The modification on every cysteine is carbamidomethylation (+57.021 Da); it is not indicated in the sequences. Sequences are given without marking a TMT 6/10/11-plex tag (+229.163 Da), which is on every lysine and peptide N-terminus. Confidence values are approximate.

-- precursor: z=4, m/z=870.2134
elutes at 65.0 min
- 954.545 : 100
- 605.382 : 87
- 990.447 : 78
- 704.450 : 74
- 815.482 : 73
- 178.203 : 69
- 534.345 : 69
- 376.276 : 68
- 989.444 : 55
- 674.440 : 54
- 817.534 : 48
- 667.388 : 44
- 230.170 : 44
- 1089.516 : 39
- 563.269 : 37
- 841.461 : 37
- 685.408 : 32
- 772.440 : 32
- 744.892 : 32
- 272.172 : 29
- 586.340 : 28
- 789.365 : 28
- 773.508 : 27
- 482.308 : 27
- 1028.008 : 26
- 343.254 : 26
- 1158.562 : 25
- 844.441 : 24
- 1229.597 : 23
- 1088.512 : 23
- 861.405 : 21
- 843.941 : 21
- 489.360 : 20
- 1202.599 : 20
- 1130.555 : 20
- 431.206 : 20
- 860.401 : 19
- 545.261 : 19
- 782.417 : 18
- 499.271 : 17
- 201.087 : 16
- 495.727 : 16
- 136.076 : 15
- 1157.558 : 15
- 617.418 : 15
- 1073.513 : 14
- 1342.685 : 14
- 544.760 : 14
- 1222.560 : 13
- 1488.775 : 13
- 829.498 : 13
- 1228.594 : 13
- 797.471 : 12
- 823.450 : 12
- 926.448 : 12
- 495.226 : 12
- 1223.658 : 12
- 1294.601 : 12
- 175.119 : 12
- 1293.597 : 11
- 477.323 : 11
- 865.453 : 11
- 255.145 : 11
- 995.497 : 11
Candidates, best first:
1. IQHSITAQDHQPTPDSCIISM[+15.9949]VVGQLK (probable, 90%)
Formula: C144[13C]8H251N39[15N]2O47S2; Precursor mass error: +2.4 ppm; Explained intensity: 20%; Backbone bonds with an ion: 10 of 26; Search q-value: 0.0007
Identified fragments: [(376.276, "y1"), (489.360, "y2"), (617.418, "y3"), (674.440, "y4"), (773.508, "y5"), (343.254, "b1"), (1223.658, "b9"), (1488.775, "b11"), (744.892, "b11^2+"), (843.941, "b13^2+"), (1073.513, "b17^2+"), (230.170, "intact tag"), (844.441, "b13^2+ isotope")]

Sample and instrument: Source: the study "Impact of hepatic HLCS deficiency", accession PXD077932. Source organism: Mus musculus. Sample conditions: run type: fraction series; material: liver; genotype: Hlcs floxed; time: 24 h fasted; tmt mix: eGFP-injected control and iCre-injected Hlcs liver knockout; fraction: 9. The enzyme used for digestion was trypsin. Spectra were acquired by HCD fragmentation; the instrument was Orbitrap Fusion Lumos.